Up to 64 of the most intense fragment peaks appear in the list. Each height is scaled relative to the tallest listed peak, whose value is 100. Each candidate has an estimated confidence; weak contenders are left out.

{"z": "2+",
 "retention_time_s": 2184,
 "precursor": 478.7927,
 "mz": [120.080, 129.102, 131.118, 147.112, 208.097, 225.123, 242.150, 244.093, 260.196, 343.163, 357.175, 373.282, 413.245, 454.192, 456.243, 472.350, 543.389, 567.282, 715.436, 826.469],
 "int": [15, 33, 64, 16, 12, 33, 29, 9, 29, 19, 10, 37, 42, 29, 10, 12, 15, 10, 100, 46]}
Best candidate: LQGDAVLLK (prob. 0.99)
Monoisotopic mass: 955.5702 Da
Protein match: Immunoglobulin superfamily member 8 (IGSF8, A0A8P0PAG0)
Residues: 396-404
Organism: Canis lupus
Observed mass: 955.571 Da
Order taken from the database: L1-Q2, G3-D4
Annotation:
y1 +K 147.112
y2 +L 260.196
y3 +L 373.282
y4 +V 472.350
y5 +A 543.389
y7 +GD 715.436
b2 +LQ 242.150
y1-H2O 129.102
y8-NH3 826.469
y8-H2O++ 413.245
b2-NH3 225.123
b6-NH3 567.282
internal-GDA 244.093
internal-GDAV 343.163

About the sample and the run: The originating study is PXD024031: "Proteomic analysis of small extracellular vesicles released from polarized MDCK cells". In terms of species, the sample is from Canis lupus familiaris. Recorded for this sample: strain: MDCK; material: small extracellular vesicles (100,000 g pellet) from conditioned medium; medium: culture medium without fetal bovine serum. enzyme=trypsin. The data come from Q Exactive.